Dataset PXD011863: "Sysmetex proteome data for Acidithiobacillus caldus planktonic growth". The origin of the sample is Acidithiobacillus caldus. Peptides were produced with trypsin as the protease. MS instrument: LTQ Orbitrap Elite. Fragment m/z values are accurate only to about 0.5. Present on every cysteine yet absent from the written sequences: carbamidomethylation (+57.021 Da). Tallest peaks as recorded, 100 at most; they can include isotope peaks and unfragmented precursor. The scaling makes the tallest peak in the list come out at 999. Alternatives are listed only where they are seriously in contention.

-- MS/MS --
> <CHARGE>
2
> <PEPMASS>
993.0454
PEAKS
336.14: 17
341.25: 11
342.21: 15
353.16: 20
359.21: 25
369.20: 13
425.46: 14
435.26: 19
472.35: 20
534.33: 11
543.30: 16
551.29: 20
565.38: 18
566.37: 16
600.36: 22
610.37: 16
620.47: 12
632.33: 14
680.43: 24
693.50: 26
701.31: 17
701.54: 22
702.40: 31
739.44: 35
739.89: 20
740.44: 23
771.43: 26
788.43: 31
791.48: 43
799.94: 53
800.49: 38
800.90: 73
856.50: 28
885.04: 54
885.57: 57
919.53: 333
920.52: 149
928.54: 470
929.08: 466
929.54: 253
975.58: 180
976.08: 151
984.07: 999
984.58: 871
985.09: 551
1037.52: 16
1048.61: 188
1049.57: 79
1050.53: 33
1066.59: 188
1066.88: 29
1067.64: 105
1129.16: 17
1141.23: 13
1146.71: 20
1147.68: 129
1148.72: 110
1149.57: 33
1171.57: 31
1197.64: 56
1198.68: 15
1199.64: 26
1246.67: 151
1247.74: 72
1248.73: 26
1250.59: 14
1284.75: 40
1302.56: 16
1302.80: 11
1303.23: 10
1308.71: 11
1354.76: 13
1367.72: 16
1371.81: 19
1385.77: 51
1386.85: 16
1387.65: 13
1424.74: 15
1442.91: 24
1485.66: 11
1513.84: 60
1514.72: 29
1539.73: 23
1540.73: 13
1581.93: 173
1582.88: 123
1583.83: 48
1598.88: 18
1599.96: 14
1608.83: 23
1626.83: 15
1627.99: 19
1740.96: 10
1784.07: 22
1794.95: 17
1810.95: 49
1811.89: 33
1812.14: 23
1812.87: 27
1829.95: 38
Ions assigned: 472.35 = y(4), 600.36 = y(6) +GA, 701.54 = y(7) +T, 788.43 = y(8) +S, 919.53 = y(9) +M, 1048.61 = y(10) +E, 1147.68 = y(11) +V, 1246.67 = y(12) +V, 799.94 = y(15) 2+ +PVR, 856.50 = y(16) 2+ +I, 885.04 = y(17) 2+ +G, 928.54 = y(18) 2+ +S, 739.44 = b(7), 1066.59 = b(10) +VVE, 1197.64 = b(11) +M, 1284.75 = b(12) +S, 1513.84 = b(15) +TGA, 1810.95 = b(18) +LLA, 771.43 = y(8)-NH3, 1581.93 = y(15)-NH3, 1608.83 = b(16)-H2O, 984.07 = p-H2O 2+, 1148.72 = y(11) M+1, 1198.68 = b(11) M+1, 1247.74 = y(12) M+1, 1514.72 = b(15) M+1, 1582.88 = y(15)-NH3 M+1, 1811.89 = b(18) M+1
Interpretation: ESGIPVRVVEMSTGALLAR, almost certain, 99%
Molecular formula: C85H149N25O27S
Calculated monoisotopic mass: 1984.0775 Da
Cleavages seen: 13 of 18
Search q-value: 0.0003
Protein: Fe(III) ABC transporter, periplasmic-binding protein AfuA (B7SUZ8)
Protein positions: 47-65
Organism: Acidithiobacillus caldus